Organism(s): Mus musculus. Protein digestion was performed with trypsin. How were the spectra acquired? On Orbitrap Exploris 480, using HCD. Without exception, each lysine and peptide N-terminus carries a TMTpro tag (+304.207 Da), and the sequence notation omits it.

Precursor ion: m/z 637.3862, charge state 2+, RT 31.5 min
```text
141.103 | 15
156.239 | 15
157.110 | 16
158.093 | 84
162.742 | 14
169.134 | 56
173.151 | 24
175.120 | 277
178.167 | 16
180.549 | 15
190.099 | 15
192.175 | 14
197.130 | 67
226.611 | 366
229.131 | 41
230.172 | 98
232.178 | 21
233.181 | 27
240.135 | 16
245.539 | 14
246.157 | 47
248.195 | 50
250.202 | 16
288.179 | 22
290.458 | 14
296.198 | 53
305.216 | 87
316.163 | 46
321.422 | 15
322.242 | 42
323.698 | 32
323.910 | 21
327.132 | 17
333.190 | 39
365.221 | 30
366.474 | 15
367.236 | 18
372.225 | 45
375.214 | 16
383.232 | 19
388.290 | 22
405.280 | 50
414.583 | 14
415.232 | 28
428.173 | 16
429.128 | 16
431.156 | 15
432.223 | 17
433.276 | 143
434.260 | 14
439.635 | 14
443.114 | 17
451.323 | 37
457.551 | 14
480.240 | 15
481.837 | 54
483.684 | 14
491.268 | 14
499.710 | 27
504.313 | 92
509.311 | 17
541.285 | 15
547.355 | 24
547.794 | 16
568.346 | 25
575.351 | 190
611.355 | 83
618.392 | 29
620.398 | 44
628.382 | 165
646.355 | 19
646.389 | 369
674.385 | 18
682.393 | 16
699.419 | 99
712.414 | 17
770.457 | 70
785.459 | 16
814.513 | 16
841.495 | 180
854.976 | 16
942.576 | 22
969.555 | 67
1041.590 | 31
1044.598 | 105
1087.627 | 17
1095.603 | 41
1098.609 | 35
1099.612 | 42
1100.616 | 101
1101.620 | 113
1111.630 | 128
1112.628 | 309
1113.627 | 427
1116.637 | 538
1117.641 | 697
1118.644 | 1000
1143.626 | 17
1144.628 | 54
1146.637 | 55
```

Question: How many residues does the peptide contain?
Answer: 10 residues long.

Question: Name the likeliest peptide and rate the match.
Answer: QAAAPVVSAR
Confidence: very strong, 99%
Alternative assignments: none

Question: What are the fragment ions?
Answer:
175.120: y1
246.157: y2
333.190: y3
628.382: y6
699.419: y7
770.457: y8
841.495: y9
433.276: b1
504.313: b2
575.351: b3
646.389: b4
157.110: y1-H2O
158.093: y1-NH3
229.131: y2-NH3
316.163: y3-NH3
415.232: y4-NH3
611.355: y6-NH3
682.393: y7-NH3
405.280: a1
547.355: a3
618.392: a4
240.135: int. AAP
296.198: int. PVV
367.236: int. APVV
383.232: int. PVVS
305.216: cleaved tag

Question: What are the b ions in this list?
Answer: b1, b2, b3 and b4.

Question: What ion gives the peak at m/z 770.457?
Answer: At m/z 770.457 the ion is y8, which denotes the last 8 residues (AAPVVSAR), charge 1+.

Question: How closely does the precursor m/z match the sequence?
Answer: The deviation from the calculated m/z of 637.3810 is +8.1 ppm.